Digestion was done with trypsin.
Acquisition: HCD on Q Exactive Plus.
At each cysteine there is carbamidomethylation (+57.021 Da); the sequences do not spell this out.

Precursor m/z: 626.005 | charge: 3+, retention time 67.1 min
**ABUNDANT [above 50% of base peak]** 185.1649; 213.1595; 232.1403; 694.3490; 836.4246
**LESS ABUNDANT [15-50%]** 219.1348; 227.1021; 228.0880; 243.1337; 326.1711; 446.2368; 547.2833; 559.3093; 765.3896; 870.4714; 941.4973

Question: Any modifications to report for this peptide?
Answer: Nope.

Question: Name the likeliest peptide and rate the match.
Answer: LVFAPEVGGAVAAFTVDGR
How sure: secure, 99%
Not ruled out: none close

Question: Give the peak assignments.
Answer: 185.1649 = a2+ | 213.1595 = b2+ | 227.1021 = PE internal | 232.1403 = y2+ | 326.1711 = PEV internal | 446.2368 = y4+ | 547.2833 = y5+ | 694.3490 = y6+ | 765.3896 = y7+ | 836.4246 = y8+ | 870.4714 = b9+

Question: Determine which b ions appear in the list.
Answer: b2 and b9.

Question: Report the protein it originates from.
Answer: Aldose 1-epimerase (CCNA_03432, A0A0H3CCA0), residues 11 to 29.

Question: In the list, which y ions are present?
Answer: y2, y4, y5, y6, y7 and y8.

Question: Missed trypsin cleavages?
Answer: None present.